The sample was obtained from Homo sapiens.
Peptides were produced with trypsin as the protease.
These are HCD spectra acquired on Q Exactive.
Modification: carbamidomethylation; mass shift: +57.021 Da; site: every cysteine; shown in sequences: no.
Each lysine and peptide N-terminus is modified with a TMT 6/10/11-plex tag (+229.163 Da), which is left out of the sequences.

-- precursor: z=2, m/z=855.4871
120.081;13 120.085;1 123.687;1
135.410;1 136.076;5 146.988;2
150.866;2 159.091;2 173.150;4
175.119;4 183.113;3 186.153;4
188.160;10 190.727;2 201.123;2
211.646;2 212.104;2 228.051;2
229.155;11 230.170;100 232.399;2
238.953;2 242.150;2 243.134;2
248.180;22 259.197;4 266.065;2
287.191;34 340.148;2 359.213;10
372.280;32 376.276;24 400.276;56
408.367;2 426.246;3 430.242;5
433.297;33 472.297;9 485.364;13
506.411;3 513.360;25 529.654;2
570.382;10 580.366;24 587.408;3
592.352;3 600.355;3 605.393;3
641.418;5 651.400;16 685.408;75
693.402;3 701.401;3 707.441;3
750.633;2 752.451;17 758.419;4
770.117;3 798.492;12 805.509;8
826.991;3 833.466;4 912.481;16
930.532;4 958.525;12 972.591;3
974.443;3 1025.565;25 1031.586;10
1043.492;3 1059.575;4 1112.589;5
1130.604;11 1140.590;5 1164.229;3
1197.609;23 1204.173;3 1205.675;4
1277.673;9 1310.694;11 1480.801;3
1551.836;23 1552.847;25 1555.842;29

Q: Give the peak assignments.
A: y1 (376.276), y2 (433.297), y3 (580.366), y4 (651.400), y5 (752.451), y6 (912.481), y7 (1025.565), y8 (1140.590), y9 (1197.609), y10 (1310.694), b1 (287.191), b2 (400.276), b3 (513.360), b4 (570.382), b5 (685.408), b6 (798.492), b7 (958.525), b8 (1059.575), b9 (1130.604), b10 (1277.673), b9-H2O (1112.589), a1 (259.197), a2 (372.280), a3 (485.364), a7 (930.532), Imm-F (120.081), tag ion (230.170)

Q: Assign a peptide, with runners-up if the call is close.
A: GLIGDLCTAFGK - high

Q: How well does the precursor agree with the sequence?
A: Error +0.5 ppm vs. calculated m/z 855.4867.

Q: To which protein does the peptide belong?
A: Importin subunit beta-1 (KPNB1, Q14974), residues 820 to 831.

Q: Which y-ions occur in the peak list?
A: y1, y2, y3, y4, y5, y6, y7, y8, y9 and y10.

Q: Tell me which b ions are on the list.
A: b1, b2, b3, b4, b5, b6, b7, b8, b9 and b10.